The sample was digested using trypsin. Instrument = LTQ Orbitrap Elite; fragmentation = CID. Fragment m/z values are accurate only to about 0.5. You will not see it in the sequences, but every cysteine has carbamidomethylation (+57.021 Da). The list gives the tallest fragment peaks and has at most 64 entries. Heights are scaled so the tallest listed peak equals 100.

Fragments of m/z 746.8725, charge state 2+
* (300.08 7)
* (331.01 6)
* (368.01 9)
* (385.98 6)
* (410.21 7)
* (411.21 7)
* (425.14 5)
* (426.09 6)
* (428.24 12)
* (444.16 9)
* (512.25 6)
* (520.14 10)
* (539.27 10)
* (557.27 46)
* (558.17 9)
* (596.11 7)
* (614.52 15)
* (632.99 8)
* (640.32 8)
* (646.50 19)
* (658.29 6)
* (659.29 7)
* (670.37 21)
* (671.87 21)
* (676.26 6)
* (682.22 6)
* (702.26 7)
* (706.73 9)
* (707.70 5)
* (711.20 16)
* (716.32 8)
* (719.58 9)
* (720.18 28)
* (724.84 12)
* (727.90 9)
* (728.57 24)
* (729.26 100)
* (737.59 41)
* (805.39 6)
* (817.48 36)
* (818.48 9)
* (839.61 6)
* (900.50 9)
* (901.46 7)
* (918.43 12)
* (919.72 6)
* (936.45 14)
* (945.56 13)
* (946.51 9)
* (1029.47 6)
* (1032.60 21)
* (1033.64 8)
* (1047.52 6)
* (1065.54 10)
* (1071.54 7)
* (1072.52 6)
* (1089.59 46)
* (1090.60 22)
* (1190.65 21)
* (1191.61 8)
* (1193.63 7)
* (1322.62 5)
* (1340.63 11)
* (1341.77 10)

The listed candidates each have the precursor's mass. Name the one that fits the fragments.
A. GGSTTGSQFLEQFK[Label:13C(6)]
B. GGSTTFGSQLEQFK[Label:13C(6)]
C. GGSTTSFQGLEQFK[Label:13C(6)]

GGSTTGSQFLEQFK[Label:13C(6)], option A. Matched b and y ion counts: 16 for A, 12 for B and 13 for C.

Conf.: high
Fragment ions:
300.08 y2
410.21 y3-18
428.24 y3
444.16 b6-17
539.27 y4-18
557.27 y4
558.17 y4 M+1
646.50 y11^2
658.29 b8-18
659.29 b8-17
670.37 y5
676.26 b8
737.59 prec-18^2
805.39 b9-18
817.48 y6
818.48 y6 M+1
918.43 b10-18
936.45 b10
945.56 y7
946.51 y7 M+1
1032.60 y8
1033.64 y8 M+1
1047.52 b11-18
1065.54 b11
1071.54 y9-18
1089.59 y9
1090.60 y9 M+1
1190.65 y10
1191.61 y10 M+1
1193.63 b12
1322.62 b13-18
1340.63 b13
1341.77 b13 M+1